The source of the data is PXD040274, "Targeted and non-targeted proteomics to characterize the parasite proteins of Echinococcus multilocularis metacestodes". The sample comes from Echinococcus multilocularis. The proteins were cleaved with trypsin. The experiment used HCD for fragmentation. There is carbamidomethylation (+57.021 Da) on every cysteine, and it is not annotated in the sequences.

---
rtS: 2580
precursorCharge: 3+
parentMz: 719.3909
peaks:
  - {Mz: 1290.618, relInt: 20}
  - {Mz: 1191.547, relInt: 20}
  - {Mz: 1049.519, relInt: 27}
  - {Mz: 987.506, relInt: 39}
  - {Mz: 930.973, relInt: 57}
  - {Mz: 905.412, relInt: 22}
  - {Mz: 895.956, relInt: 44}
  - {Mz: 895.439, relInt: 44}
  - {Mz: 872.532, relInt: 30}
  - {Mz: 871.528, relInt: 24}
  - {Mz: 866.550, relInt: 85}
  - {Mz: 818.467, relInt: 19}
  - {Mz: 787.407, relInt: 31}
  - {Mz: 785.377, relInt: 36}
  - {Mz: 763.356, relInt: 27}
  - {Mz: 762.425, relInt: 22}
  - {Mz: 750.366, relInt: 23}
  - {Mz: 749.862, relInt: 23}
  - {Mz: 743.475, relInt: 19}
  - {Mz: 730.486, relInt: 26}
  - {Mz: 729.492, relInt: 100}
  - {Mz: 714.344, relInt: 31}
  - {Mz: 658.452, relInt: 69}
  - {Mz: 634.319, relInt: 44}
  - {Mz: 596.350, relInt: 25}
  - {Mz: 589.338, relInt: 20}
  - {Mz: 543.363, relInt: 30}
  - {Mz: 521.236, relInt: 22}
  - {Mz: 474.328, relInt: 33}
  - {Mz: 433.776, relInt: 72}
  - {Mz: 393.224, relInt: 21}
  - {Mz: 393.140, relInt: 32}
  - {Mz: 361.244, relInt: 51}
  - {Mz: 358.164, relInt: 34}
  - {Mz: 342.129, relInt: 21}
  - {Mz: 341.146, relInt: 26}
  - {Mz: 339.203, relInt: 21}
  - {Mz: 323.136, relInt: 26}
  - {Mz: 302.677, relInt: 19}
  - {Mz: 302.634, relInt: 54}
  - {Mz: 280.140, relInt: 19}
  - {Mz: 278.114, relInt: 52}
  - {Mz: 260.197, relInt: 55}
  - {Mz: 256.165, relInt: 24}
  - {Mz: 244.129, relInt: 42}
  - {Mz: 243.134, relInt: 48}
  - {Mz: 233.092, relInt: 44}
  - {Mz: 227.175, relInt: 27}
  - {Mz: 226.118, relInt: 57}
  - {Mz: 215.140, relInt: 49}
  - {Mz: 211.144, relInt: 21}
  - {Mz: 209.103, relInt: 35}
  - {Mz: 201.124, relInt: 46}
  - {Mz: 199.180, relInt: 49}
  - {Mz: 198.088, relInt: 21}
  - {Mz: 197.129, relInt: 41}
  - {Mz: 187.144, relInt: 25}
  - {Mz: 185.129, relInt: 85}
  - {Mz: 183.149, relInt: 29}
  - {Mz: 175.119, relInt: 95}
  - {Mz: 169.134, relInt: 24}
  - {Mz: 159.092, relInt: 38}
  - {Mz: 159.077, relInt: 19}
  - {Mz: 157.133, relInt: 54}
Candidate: YNDKLELEDAVHAAILTLK, confident
PTMs: none; Elemental formula: C97H158N24O31; Calculated monoisotopic mass: 2155.1525 Da; Explained intensity: 37%; Backbone bonds with an ion: 13 of 18; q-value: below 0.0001; Organism: Echinococcus multilocularis; Observed mass: 2155.151 Da
Fragment assignments:
729.49: y7
866.55: y8
433.78: y8^2
658.45: y6
260.20: y2
278.11: b2
361.24: y3
634.32: b5
785.38: b14^2
474.33: y4
393.14: b3
714.34: b12^2
763.36: b6
256.17: int. AAI
750.37: b13^2+i
749.86: b13^2
521.24: b4
393.22: int. HAAI
1191.55: b10
1290.62: b11
280.14: int. HAA
818.47: y15^2